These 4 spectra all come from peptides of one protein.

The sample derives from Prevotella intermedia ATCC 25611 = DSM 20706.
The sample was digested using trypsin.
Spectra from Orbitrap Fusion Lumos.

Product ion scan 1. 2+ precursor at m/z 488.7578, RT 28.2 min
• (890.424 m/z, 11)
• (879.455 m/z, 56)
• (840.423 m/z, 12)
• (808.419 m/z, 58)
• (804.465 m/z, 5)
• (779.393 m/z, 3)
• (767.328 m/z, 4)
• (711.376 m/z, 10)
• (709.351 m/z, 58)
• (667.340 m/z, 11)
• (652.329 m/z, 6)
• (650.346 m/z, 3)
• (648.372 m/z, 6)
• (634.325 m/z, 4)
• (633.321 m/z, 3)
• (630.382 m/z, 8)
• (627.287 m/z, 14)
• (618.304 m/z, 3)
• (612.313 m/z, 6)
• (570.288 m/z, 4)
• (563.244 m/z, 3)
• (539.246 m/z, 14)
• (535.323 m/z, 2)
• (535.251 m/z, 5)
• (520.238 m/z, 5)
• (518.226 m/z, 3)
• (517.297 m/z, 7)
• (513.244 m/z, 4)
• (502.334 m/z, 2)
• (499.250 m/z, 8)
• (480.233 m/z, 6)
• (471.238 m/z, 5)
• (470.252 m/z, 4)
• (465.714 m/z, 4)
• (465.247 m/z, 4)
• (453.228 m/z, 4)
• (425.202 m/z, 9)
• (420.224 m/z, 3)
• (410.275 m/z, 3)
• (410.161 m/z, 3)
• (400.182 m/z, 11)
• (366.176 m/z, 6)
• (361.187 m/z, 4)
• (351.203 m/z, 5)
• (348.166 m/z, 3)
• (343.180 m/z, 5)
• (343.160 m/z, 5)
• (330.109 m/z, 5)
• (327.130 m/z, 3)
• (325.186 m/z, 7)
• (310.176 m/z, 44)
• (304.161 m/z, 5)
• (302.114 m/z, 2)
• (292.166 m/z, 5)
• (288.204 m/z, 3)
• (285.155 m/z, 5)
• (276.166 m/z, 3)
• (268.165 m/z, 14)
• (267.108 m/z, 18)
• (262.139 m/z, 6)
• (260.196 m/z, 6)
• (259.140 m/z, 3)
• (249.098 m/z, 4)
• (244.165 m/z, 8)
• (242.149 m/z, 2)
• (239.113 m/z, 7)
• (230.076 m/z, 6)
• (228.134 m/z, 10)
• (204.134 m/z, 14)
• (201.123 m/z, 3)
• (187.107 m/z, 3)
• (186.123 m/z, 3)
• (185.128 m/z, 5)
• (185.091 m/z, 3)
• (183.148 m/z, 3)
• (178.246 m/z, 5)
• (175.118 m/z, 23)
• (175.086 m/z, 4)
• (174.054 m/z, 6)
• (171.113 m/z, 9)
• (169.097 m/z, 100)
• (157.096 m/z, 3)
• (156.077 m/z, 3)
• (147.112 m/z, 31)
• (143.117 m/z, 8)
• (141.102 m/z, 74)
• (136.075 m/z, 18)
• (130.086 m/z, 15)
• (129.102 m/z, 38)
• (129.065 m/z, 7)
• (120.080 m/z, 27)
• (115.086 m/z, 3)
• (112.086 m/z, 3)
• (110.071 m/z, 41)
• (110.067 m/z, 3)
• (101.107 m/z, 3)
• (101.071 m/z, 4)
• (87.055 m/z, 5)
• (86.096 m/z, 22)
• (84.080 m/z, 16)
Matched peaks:
  147.11 y1
  310.18 y2
  425.20 y3
  539.25 y4
  652.33 y5
  709.35 y6
  808.42 y7
  879.46 y8
  169.10 b2
  268.17 b3
  325.19 b4
  667.34 b7
  129.10 y1-H2O
  130.09 y1-NH3
  292.17 y2-H2O
  634.33 y5-H2O
  141.10 a2
  143.12 internal AV-CO
  157.10 internal VG
  171.11 internal AV
  228.13 internal LN
  230.08 internal ND
  285.16 internal GLN
  343.16 internal LND
  400.18 internal GLND
  84.08 imm(K-NH3)
  86.10 imm(L/I)
  87.06 imm(N)
  101.11 imm(K)
  136.08 imm(Y)
Putative IDs: {"PAVGLNDYK": "99%"}

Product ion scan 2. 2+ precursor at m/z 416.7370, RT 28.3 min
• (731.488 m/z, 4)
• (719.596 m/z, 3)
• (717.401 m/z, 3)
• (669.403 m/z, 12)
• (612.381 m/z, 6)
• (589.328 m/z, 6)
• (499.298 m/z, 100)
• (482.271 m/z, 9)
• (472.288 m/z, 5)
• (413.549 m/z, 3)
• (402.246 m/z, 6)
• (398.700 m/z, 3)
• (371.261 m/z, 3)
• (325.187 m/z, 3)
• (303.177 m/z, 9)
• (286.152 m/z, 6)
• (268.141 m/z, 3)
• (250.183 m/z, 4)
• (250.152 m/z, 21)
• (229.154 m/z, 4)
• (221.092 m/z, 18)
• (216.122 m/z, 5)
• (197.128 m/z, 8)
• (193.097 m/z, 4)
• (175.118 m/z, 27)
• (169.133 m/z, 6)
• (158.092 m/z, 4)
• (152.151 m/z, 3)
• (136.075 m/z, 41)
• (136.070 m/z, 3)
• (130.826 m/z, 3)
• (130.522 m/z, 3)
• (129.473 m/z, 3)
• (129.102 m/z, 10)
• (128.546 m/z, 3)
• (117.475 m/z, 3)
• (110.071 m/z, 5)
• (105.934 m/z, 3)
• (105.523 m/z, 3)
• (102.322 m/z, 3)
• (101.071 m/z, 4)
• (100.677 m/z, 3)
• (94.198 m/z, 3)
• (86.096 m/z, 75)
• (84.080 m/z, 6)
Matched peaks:
  175.12 y1
  303.18 y2
  402.25 y3
  499.30 y4
  250.15 y4++
  612.38 y5
  669.40 y6
  221.09 b2
  158.09 y1-NH3
  286.15 y2-NH3
  482.27 y4-NH3
  193.10 a2
  169.13 internal PV-CO
  197.13 internal PV
  325.19 internal PVQ
  86.10 imm(L/I)
  101.07 imm(Q)
  136.08 imm(Y)
Putative IDs: {"YGIPVQR": "99%"}

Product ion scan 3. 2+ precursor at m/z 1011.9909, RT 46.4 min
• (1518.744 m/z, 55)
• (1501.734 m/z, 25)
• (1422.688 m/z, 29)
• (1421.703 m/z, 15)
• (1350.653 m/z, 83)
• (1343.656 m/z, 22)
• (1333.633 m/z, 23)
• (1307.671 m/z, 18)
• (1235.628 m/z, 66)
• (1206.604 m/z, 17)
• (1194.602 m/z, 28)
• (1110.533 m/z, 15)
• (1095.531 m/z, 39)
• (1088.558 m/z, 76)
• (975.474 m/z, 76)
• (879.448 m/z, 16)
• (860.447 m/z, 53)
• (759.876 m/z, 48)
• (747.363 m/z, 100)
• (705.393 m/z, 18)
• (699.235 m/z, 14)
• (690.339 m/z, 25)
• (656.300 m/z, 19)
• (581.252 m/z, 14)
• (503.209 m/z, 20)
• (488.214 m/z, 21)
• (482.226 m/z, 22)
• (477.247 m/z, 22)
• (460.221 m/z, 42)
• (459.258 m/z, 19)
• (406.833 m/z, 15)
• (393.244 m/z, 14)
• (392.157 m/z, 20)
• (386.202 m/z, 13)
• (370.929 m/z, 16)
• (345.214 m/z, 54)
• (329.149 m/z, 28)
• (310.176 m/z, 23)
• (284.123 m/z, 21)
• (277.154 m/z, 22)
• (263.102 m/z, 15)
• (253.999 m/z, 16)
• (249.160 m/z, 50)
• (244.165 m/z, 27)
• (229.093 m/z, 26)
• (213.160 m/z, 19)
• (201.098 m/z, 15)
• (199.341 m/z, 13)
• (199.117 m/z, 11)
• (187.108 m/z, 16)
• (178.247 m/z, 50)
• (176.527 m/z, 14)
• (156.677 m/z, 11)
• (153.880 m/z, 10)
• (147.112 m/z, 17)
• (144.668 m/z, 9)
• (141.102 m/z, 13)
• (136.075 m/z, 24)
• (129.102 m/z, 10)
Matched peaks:
  147.11 y1
  345.21 y3
  459.26 y4
  690.34 y7
  747.36 y8
  860.45 y9
  975.47 y10
  1088.56 y11
  1235.63 y12
  1350.65 y13
  1421.70 y14
  1518.74 y15
  759.88 y15++
  277.15 b2
  1333.63 b13
  129.10 y1-H2O
  488.21 b5-NH3
  656.30 b7-NH3
  249.16 a2
  229.09 internal GGN
  263.10 internal N[Deamidated]F
  284.12 internal PAN[Deamidated]
  392.16 internal YGGN
  136.08 imm(Y)
Putative IDs: {"LYGGNPAN[Deamidated]FLDIGGSSNPTK": "99%"}

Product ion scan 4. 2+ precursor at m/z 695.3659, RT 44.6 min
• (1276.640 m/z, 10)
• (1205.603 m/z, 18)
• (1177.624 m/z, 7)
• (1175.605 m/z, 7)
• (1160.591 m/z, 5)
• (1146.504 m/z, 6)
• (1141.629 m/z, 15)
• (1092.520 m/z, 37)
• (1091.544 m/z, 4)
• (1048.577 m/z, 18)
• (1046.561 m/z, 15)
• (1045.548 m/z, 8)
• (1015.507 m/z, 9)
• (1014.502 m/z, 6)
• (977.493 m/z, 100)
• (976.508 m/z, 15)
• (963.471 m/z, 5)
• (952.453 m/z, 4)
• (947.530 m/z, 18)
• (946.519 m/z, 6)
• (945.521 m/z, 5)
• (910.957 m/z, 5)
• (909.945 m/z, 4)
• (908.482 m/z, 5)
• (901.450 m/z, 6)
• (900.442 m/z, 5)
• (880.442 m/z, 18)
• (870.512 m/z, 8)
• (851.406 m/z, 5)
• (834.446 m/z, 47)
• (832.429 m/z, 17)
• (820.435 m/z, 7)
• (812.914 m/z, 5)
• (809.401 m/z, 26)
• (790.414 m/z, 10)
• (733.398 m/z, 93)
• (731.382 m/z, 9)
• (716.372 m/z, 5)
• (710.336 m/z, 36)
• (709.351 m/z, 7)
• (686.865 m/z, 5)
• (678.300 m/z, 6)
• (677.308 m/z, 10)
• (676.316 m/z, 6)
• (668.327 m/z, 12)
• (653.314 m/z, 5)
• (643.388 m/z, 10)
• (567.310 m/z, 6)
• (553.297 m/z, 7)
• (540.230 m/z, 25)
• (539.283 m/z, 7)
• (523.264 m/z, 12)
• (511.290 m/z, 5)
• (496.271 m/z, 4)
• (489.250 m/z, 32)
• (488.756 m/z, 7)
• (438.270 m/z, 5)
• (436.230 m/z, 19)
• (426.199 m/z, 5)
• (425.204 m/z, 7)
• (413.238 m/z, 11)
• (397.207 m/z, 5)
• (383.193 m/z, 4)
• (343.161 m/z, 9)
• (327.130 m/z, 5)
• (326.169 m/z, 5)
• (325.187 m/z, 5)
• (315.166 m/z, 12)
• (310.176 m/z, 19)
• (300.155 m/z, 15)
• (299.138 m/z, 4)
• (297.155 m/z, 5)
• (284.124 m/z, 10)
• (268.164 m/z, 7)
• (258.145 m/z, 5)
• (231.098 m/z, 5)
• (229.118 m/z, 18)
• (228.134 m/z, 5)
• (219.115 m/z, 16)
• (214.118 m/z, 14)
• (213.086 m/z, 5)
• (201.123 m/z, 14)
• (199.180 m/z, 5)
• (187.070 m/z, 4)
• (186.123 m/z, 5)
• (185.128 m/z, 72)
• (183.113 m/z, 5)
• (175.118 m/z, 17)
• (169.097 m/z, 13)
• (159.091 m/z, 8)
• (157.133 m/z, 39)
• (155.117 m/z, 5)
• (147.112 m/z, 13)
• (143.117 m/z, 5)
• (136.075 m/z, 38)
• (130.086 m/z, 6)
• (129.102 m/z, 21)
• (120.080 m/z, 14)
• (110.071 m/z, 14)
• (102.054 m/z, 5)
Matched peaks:
  147.11 y1
  310.18 y2
  425.20 y3
  540.23 y4
  653.31 y5
  710.34 y6
  809.40 y7
  880.44 y8
  977.49 y9
  489.25 y9++
  1092.52 y10
  1205.60 y11
  1276.64 y12
  185.13 b2
  413.24 b4
  129.10 y1-H2O
  130.09 y1-NH3
  157.13 a2
  169.10 internal PA
  201.12 internal ID-CO
  213.09 internal DP
  228.13 internal AVG
  229.12 internal ID
  268.16 internal PAV
  284.12 internal DPA
  300.16 internal AID
  325.19 internal PAVG
  326.17 internal IDP
  383.19 internal DPAV
  397.21 internal AIDP
  438.27 internal PAVGL
  553.30 internal PAVGLN[Deamidated]
  136.08 imm(Y)
Putative IDs: {"IAIDPAVGLN[Deamidated]DYK": "99%"}

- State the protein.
  Succinate--CoA ligase [ADP-forming] subunit beta (sucC, A0A1P8JJ18).

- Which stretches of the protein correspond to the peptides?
  YGIPVQR (15-21), IAIDPAVGLNDYK (140-152), PAVGLNDYK (144-152), LYGGNPANFLDIGGSSNPTK (271-290).

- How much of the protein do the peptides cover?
  Covered: 40 of 377 residues = 11%.